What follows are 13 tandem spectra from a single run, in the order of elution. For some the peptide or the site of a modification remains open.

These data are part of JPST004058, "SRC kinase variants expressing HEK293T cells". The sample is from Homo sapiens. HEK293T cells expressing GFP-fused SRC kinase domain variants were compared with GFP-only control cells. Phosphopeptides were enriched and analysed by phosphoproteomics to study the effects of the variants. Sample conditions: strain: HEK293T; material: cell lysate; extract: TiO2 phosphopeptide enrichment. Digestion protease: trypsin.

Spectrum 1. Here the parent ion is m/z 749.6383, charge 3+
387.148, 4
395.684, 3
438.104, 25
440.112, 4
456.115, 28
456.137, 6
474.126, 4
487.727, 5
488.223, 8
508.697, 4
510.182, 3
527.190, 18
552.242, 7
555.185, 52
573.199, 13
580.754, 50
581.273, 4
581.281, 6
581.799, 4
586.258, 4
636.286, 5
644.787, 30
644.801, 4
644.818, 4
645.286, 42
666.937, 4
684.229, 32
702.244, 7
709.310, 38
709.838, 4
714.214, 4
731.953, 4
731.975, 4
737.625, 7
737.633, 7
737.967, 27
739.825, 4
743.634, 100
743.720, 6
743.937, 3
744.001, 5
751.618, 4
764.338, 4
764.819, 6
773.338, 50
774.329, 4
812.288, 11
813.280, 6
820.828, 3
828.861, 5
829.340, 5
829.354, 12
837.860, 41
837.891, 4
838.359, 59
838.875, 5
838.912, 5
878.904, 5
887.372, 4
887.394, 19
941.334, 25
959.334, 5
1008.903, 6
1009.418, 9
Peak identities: 743.634 parent-18^3 | 838.359 y(14)^2 iso1 | 555.185 b(4)-18 | 773.338 y(13)^2 | 580.754 y(10)^2 | 645.286 y(11)^2 iso1 | 837.860 y(14)^2 | 709.310 y(12)^2 | 684.229 b(5)-18 | 644.787 y(11)^2 | 456.115 b(3)-18 | 941.334 b(7)-18 | 887.394 y(15)^2 | 573.199 b(4) | 812.288 b(6)-18 | 552.242 y(9)^2 | 702.244 b(5) | 1008.903 y(16)^2 | 813.280 b(6)-17 | 764.819 y(13)-17^2 | 828.861 y(14)-18^2 | 487.727 y(8)^2 | 959.334 b(7) | 829.340 y(14)-17^2 | 474.126 b(3) | 764.338 y(13)-18^2
Candidate sequences:
* ETY[Phospho]VEQEQGENANDRNDR 99%
Theoretical neutral mass: 2245.8873 Da
Precursor error: +2.6 ppm
Intensity explained: 73%
Bonds covered: 9 of 17
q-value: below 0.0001
Order not fixed by the main ion series: E1-T2, N11-R18

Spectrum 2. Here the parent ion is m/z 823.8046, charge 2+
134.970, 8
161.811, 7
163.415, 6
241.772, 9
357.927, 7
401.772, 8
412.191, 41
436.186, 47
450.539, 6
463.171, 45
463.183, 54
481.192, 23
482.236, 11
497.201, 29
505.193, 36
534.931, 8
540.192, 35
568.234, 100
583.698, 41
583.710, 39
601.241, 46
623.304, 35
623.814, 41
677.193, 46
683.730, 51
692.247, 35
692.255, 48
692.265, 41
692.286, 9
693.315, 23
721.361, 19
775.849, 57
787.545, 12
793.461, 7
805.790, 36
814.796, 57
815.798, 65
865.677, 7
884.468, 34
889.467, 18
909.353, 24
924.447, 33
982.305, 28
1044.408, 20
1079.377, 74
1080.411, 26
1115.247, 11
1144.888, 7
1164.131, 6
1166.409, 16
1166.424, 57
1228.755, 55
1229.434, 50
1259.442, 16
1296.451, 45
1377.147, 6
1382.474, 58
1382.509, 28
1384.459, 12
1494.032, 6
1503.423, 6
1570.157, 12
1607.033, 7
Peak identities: 568.234 b(5) | 1079.377 y(8) | 1382.474 y(11) | 814.796 parent-18^2 | 463.183 b(4)-18 | 583.710 y(9)^2 | 540.192 y(8)^2 | 982.305 y(7) | 481.192 b(4) | 1166.409 y(9)
Candidate sequences:
* TYSESPY[Phospho]DTDC[Carbamidomethyl]TK 90%
Theoretical neutral mass: 1645.5855 Da
Precursor error: +5.6 ppm
Intensity explained: 26%
Bonds covered: 4 of 12
Order not fixed by the main ion series: T1-Y2, S3-E4, Y7-K13

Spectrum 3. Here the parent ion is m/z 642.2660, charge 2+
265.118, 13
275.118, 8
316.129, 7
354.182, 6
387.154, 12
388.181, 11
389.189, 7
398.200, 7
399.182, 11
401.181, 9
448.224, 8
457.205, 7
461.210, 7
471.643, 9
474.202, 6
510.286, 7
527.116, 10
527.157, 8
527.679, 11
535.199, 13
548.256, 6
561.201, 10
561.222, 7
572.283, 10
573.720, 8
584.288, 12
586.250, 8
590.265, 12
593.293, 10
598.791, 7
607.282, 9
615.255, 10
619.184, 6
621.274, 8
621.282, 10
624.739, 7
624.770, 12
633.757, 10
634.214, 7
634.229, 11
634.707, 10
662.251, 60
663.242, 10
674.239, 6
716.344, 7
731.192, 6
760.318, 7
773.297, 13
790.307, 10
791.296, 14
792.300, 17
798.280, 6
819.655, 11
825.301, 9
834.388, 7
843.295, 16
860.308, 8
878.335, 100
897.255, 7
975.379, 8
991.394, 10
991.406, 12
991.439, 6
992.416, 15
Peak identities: 878.335 y(7) | 662.251 y(5) | 791.296 y(6) | 773.297 y(6)-18 | 265.118 a(2) | 387.154 y(6)-18^2 | 991.406 y(8) | 388.181 b(3)-18 | 561.201 y(4) | 633.757 parent-17^2 | 860.308 y(7)-18
Candidate sequences:
* EYLSETY[Phospho]GNK 99%
Theoretical neutral mass: 1282.5119 Da
Precursor error: +4.3 ppm
Intensity explained: 36%
Bonds covered: 5 of 9
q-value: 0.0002
Order not fixed by the main ion series: E1-Y2, Y7-K10

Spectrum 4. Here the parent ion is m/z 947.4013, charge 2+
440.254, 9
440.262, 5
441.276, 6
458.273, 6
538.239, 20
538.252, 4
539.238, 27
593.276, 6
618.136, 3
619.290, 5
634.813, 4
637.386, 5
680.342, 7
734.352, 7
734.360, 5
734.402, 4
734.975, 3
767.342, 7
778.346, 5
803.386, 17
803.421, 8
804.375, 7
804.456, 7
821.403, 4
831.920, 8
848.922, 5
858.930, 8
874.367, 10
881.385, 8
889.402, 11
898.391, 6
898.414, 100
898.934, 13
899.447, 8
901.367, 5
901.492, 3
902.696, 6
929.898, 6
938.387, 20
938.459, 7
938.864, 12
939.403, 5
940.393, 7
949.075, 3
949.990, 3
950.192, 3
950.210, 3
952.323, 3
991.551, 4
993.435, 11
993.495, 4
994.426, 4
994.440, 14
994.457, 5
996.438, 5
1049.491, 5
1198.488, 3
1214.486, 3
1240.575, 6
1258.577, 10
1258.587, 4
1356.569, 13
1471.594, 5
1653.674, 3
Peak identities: 898.414 parent-98^2 | 938.387 parent-18^2 | 538.239 b(4) | 803.386 b(7)-98 | 994.440 y(9) iso1 | 1356.569 y(12) | 993.435 y(9) | 1258.577 y(12)-98 | 767.342 y(7) | 593.276 y(5) | 901.367 b(7) | 1471.594 b(13)-18 | 734.360 b(6) | 440.262 b(4)-98 | 1214.486 b(10)
Candidate sequences:
* SRLT[Phospho]PVS[Phospho]PESSSTEEK 45%
* S[Phospho]RLTPVS[Phospho]PESSSTEEK 45%

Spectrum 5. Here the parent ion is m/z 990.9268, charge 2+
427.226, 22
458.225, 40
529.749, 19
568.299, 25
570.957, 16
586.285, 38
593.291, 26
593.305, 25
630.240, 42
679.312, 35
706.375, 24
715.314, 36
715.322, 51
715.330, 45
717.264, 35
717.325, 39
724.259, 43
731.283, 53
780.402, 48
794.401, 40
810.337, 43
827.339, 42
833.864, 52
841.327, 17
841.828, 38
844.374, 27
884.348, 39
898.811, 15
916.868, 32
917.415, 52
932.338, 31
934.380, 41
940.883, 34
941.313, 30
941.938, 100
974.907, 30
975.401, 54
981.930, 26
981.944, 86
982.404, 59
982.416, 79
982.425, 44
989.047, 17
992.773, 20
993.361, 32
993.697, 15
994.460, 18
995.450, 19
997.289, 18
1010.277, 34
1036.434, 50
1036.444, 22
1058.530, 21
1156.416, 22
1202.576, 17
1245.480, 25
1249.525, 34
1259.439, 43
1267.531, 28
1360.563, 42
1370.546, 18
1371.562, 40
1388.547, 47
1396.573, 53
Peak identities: 941.938 parent-98^2 | 982.416 parent-17^2 | 715.322 b(6) | 1036.434 y(9) | 1388.547 b(11) | 1360.563 a(11) | 827.339 b(7)-17 | 934.380 y(16)^2 | 458.225 b(4) | 586.285 b(5) | 844.374 b(7) | 593.291 y(6) | 981.930 parent-18^2 | 706.375 y(7) | 1370.546 b(11)-18
Candidate sequences:
* ITNEQEETY[Phospho]SLSQSSGK 90%
* ITNEQEETYS[Phospho]LSQSSGK 5%
Theoretical neutral mass: 1979.8361 Da
Precursor error: +1.5 ppm
Intensity explained: 28%
Bonds covered: 8 of 16
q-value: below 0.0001
Order not fixed by the main ion series: T2-E4, Y9-S10, S12-K17

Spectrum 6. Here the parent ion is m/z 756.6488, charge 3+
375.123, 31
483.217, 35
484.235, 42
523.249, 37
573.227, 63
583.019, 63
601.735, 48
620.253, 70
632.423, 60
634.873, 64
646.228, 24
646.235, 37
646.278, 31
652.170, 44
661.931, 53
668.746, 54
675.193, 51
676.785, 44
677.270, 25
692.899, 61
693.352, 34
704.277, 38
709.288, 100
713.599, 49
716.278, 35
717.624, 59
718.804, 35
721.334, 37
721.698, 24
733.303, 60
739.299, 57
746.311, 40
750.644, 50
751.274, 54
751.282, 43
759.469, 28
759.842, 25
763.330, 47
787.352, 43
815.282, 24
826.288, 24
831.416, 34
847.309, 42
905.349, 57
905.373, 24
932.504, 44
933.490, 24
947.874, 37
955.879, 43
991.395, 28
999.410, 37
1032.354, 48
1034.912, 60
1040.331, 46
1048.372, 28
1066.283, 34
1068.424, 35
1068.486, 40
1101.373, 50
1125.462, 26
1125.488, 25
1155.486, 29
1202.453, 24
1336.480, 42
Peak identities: 709.288 y(22)^3 | 1034.912 y(21)^2 | 750.644 parent-18^3 | 999.410 y(20)^2 | 718.804 y(13)^2 | 905.373 b(22)-98^2
Candidate sequences:
* AAGAGGSGSESDHTAPS[Phospho]GVGSSWR 20%
* AAGAGGSGSESDHTAPSGVGS[Phospho]SWR 15%
* AAGAGGS[Phospho]GSESDHTAPSGVGSSWR 5%
* AAGAGGSGSESDHT[Phospho]APSGVGSSWR 5%

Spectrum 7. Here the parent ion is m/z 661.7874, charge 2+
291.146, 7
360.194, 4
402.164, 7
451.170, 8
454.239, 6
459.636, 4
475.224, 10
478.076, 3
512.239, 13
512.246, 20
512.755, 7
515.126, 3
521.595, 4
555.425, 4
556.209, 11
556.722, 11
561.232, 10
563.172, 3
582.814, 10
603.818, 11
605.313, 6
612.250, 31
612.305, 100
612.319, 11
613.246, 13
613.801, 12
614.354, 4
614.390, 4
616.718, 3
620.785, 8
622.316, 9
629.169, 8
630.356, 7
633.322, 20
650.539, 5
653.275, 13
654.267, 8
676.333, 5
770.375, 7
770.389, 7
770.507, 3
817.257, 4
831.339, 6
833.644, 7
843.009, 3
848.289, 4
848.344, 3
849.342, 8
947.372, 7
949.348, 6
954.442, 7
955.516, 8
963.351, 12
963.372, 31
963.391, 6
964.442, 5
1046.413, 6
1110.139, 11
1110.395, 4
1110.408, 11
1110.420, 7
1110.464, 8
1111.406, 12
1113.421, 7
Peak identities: 612.250 y(9)^2 | 963.372 y(7) | 653.275 parent-17^2 | 1111.406 y(8) iso1 | 1110.408 y(8) | 475.224 b(4) | 1046.413 y(8)-64 | 605.313 y(5) | 360.194 b(3) | 848.344 y(6)
Candidate sequences:
* VIM[Oxidation]DY[Phospho]ESLEK 99%
Theoretical neutral mass: 1321.5513 Da
Precursor error: +6.8 ppm
Intensity explained: 20%
Bonds covered: 5 of 9
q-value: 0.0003
Order not fixed by the main ion series: E6-K10

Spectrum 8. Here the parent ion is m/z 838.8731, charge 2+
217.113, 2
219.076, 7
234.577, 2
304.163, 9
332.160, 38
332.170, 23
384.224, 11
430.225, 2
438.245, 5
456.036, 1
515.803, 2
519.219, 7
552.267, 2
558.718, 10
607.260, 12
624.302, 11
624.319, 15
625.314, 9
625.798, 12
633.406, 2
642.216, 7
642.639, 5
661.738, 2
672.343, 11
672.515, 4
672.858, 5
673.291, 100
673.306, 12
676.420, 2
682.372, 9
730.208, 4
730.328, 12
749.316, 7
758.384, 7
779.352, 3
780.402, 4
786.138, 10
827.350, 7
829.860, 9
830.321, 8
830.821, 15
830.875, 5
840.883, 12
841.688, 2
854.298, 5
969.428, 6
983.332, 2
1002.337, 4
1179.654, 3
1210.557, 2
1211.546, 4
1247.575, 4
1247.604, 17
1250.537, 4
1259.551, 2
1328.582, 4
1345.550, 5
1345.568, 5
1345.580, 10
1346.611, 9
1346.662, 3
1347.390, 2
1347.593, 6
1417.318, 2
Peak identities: 673.291 y(12)^2 | 332.160 b(3) | 1247.604 y(12)-98 | 607.260 y(5) | 624.302 y(12)-98^2 | 1345.580 y(12) | 829.860 parent-18^2 | 304.163 a(3) | 219.076 b(2) | 969.428 b(9) | 438.245 y(4)-98 | 779.352 y(7) | 1210.557 b(12)-98
Candidate sequences:
* M[Oxidation]ALPPQEDATAS[Phospho]PPR 99%
Theoretical neutral mass: 1675.7277 Da
Precursor error: +2.4 ppm
Intensity explained: 42%
Bonds covered: 5 of 14
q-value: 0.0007
Order not fixed by the main ion series: M1-A2, P4-D8, A11-R15

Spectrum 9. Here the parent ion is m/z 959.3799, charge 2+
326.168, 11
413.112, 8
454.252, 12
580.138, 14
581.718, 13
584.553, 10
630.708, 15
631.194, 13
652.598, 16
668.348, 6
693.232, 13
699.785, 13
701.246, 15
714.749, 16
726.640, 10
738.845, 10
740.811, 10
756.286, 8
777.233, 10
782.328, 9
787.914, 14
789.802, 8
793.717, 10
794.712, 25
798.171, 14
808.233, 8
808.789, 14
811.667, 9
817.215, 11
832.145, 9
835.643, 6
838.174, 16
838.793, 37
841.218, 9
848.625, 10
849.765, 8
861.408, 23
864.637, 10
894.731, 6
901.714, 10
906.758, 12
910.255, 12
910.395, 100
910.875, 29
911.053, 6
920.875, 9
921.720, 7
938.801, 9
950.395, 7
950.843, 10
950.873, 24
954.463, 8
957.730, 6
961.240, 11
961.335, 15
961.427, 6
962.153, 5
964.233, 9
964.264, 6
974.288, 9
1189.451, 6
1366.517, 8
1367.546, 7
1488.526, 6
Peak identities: 910.395 y(7) | 950.873 parent-17^2 | 631.194 b(4)
Candidate sequences:
* YY[Phospho]SHVDYRDYDEGR 20%
* YYSHVDY[Phospho]RDYDEGR 15%
* YYSHVDYRDY[Phospho]DEGR 10%
* YYS[Phospho]HVDYRDYDEGR 10%

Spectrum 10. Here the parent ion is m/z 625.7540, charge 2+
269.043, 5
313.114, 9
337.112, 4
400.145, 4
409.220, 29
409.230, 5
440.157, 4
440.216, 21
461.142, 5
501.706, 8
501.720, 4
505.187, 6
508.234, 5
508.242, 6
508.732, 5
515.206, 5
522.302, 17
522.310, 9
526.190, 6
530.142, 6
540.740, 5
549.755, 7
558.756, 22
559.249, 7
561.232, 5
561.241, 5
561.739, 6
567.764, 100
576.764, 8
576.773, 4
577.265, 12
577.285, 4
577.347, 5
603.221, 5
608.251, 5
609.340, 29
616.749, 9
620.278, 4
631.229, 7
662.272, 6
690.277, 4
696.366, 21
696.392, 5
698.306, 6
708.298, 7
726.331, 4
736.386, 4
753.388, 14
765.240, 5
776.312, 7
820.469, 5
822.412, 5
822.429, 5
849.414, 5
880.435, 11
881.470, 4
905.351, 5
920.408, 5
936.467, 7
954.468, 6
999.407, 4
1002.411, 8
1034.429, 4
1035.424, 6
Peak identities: 409.220 y(3) | 609.340 y(5) | 696.366 y(6) | 440.216 y(9)-98^2 | 522.302 y(4) | 753.388 y(7) | 313.114 b(4)-18 | 616.749 parent-18^2 | 576.764 parent-98^2 | 631.229 b(8)-98 | 822.412 y(8)-98 | 561.232 y(11)^2 | 1034.429 y(10) | 400.145 b(5)-98
Candidate sequences:
* ESGGS[Phospho]GSSLFSR 95%
Theoretical neutral mass: 1249.4976 Da
Precursor error: -3.3 ppm
Intensity explained: 32%
Bonds covered: 7 of 11
Order not fixed by the main ion series: G3-S5, F10-R12

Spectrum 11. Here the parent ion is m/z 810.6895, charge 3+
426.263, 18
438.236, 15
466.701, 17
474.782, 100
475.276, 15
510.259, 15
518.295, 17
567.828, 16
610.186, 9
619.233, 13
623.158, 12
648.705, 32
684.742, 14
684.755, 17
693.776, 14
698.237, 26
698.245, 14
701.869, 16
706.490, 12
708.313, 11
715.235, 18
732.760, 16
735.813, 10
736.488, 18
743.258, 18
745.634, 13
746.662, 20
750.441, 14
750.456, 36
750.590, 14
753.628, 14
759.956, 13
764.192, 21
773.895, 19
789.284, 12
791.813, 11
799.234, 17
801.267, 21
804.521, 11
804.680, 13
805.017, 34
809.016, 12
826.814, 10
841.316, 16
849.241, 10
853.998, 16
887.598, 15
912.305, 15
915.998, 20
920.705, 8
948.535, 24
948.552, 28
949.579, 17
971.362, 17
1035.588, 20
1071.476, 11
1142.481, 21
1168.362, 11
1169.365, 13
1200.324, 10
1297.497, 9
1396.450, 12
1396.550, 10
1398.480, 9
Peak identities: 474.782 y(9)^2 | 750.456 y(7) | 805.017 parent-17^3 | 648.705 b(11)^2 | 948.552 y(9) | 698.237 b(12)^2 | 1142.481 b(21)^2 | 1035.588 y(10) | 518.295 y(10)^2 | 732.760 b(13)-18^2 | 567.828 y(11)^2 | 804.680 parent-18^3 | 619.233 b(6) | 791.813 b(15)-98^2 | 1071.476 y(19)^2 | 1297.497 b(12)-98
Candidate sequences:
* SNSQSDS[Phospho]HDEEVSPTPPNPVVK 45%
* SNSQS[Phospho]DSHDEEVSPTPPNPVVK 35%
* S[Phospho]NSQSDSHDEEVSPTPPNPVVK 5%

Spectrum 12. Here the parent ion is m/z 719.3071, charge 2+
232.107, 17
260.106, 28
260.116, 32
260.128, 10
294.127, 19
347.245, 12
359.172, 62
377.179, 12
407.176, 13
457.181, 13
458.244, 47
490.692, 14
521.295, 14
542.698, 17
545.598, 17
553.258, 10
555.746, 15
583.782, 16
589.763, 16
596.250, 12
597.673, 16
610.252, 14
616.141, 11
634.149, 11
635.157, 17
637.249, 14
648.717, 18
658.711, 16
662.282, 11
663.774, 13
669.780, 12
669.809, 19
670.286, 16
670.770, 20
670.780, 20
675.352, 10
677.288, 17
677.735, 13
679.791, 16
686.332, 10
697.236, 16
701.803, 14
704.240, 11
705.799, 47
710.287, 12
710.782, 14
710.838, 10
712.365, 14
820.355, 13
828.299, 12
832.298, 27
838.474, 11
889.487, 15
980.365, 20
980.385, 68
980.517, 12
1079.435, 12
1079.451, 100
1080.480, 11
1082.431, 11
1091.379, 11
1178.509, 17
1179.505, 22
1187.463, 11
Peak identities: 1079.451 y(8) | 980.385 y(7) | 359.172 b(3) | 458.244 b(4) | 260.106 b(2) | 1179.505 y(9) iso1 | 1178.509 y(9) | 232.107 a(2) | 589.763 y(9)^2 | 670.286 y(10)^2 iso1 | 490.692 y(7)^2 | 820.355 y(6) | 669.780 y(10)^2 | 1091.379 b(8)
Candidate sequences:
* VC[Carbamidomethyl]VVC[Carbamidomethyl]Y[Phospho]ETISK 90%
Theoretical neutral mass: 1436.6081 Da
Precursor error: -5.9 ppm
Intensity explained: 37%
Bonds covered: 6 of 10
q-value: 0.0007
Order not fixed by the main ion series: Y6-T8, I9-K11

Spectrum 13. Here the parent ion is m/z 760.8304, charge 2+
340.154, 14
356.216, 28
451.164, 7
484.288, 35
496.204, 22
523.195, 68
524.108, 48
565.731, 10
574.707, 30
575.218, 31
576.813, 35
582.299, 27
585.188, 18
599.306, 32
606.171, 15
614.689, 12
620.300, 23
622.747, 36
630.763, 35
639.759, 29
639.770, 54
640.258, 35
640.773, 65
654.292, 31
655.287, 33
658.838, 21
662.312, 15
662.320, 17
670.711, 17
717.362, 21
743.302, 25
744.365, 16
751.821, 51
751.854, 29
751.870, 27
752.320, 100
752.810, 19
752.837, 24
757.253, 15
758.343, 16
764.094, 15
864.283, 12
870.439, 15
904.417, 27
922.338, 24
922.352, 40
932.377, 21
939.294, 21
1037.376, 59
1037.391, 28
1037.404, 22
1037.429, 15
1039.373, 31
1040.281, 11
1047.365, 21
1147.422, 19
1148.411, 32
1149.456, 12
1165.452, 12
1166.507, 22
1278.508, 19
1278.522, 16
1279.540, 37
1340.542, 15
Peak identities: 752.320 parent-17^2 | 1037.376 y(7) | 639.770 y(9)^2 | 751.821 parent-18^2 | 922.352 y(6) | 630.763 y(9)-18^2 | 599.306 b(5) | 1148.411 y(8)-17 | 574.707 y(8)-17^2 | 356.216 b(3) | 1147.422 y(8)-18 | 1278.522 y(9) | 744.365 b(6)-18 | 1165.452 y(8)
Candidate sequences:
* ELLQDYY[Phospho]MTHK 75%
* ELLQDY[Phospho]YMTHK 15%